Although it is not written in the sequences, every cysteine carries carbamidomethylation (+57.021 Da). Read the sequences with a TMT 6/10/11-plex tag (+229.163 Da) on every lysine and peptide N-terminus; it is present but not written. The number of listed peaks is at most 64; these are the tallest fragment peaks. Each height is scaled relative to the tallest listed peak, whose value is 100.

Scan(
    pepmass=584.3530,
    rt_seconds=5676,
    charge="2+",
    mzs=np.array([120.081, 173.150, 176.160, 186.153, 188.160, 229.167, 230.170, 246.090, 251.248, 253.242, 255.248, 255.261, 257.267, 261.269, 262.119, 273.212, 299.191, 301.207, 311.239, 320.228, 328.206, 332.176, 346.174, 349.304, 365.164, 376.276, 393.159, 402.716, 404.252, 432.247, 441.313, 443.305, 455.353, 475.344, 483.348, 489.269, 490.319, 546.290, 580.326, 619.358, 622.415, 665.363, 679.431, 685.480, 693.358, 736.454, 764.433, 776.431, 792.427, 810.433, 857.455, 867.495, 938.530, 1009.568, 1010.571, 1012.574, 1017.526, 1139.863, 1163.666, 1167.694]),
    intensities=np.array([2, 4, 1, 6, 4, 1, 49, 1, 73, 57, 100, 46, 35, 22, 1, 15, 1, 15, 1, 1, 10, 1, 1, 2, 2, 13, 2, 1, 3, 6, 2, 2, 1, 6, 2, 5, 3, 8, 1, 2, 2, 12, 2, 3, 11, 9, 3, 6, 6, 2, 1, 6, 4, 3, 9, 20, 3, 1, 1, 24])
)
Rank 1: AMGGFVK
Confidence: 0.99
Modified residues: only the fixed ones
Molecular formula: C48[13C]8H92N10[15N]2O12S
Theoretical neutral mass: 1166.6887 Da
Mass error: +2.3 ppm
Bond coverage: 6 of 6
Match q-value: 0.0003
Protein match: Alpha-aminoadipic semialdehyde synthase, mitochondrial (A0A3Q2FFP1)
Location: 684-690
Species: Cyprinodon variegatus
Observed mass: 1166.691 Da
Order not fixed by the main ion series: none
Explained peaks: 120.08 [immonium F], 230.17 [tag ion], 273.21 [a1], 301.21 [b1], 376.28 [y1], 404.25 [a2], 432.25 [b2], 475.34 [y2], 489.27 [b3], 546.29 [b4], 622.42 [y3], 665.36 [a5], 679.43 [y4], 693.36 [b5], 736.45 [y5], 764.43 [a6], 792.43 [b6], 867.50 [y6], 1167.69 [precursor]

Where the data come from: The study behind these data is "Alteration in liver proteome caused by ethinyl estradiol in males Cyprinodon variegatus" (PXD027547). The biological material was derived from Cyprinodon variegatus. Sample conditions: run type: fraction series; material: liver; sex: male; TMT mix: 5 ethinyl estradiol 100 ng/L pools and 5 solvent control (DMSO) pools; time: 7 days exposure. Proteins were cut into peptides with trypsin. Measured on LTQ Orbitrap Elite.